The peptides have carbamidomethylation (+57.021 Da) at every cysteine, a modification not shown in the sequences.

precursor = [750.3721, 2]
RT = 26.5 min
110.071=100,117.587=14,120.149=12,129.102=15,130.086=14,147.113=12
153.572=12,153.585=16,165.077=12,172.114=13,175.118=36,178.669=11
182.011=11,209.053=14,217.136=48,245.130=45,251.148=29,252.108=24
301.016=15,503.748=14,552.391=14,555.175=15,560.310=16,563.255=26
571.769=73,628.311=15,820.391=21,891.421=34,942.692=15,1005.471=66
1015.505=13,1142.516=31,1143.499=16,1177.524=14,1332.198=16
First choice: MLLHNAMEEQKR (firm, 99%)
Explained intensity: 63%
Species: Nitrospira moscoviensis
Order not fixed by the main ion series: M1-L2, M7-E8, E9-K11
Explained peaks: 175.12 y1 | 560.31 y4 | 820.39 y6 | 891.42 y7 | 1005.47 y8 | 571.77 y9++ | 628.31 y10++ | 245.13 b2 | 563.26 y9-NH3++ | 217.14 a2 | 251.15 internal LH | 252.11 internal HN | 110.07 Imm-H

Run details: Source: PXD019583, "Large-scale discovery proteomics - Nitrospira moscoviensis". The biological material was derived from Nitrospira moscoviensis. Experimental condition: run type: fraction series; strain: M-1; genome: NZ_CP011801.1; material: cells; medium: NOB mineral salts medium with nitrite; setting: membrane bioreactor, steady state; extract: soluble protein fraction, high pH reversed-phase fractionated; fraction: high pH fraction 4. The enzyme used for digestion was trypsin. Instrument used: Q Exactive.